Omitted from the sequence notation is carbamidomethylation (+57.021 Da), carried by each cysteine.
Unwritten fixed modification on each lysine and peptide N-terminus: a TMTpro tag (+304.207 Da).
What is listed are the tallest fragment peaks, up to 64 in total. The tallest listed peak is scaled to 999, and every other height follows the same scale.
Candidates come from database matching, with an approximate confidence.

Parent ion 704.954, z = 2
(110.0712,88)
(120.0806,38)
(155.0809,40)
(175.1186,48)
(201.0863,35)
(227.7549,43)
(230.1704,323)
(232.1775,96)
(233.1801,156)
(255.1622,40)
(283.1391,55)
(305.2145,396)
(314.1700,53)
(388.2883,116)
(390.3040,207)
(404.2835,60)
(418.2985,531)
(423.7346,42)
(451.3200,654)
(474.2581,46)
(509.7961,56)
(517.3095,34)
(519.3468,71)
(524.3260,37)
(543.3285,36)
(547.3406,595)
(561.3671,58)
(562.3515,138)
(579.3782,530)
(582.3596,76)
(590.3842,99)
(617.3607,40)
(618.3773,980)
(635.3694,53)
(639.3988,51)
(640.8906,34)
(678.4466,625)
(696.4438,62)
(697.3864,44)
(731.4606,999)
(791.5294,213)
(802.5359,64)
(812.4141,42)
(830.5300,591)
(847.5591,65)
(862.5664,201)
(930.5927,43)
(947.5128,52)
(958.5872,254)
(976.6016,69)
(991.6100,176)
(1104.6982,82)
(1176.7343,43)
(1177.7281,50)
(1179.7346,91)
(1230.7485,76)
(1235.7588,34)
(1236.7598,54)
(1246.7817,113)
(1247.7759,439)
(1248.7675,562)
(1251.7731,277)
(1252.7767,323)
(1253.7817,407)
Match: LEAIVQK
Confidence in the match: high, 99%
Modified residues: only the fixed ones
Elemental formula: C52[13C]14H115N11[15N]4O17
Explained intensity: 63%
Cleavages seen: 6 of 6
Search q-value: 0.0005
Observed mass: 1407.893 Da
Residues whose order the peaks leave open: none
Marked peaks:
| m/z | ion |
|---|---|
| 201.09 | internal EA |
| 305.21 | cleaved tag |
| 314.17 | internal EAI |
| 390.30 | a1 |
| 418.30 | b1 |
| 451.32 | y1 |
| 519.35 | a2 |
| 547.34 | b2 |
| 561.37 | y2-H2O |
| 562.35 | y2-NH3 |
| 579.38 | y2 |
| 590.38 | a3 |
| 618.38 | b3 |
| 678.45 | y3 |
| 696.44 | p-NH3++ |
| 731.46 | b4 |
| 791.53 | y4 |
| 802.54 | a5 |
| 830.53 | b5 |
| 862.57 | y5 |
| 930.59 | a6 |
| 958.59 | b6 |
| 991.61 | y6 |

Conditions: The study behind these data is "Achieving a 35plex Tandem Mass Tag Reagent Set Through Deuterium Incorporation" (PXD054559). Species: Homo sapiens. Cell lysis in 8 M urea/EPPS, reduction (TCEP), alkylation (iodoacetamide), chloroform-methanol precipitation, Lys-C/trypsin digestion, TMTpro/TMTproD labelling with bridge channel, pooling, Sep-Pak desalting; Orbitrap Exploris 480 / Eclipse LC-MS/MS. Sample conditions: material: cells. The digesting enzyme was trypsin. The data were collected using HCD fragmentation.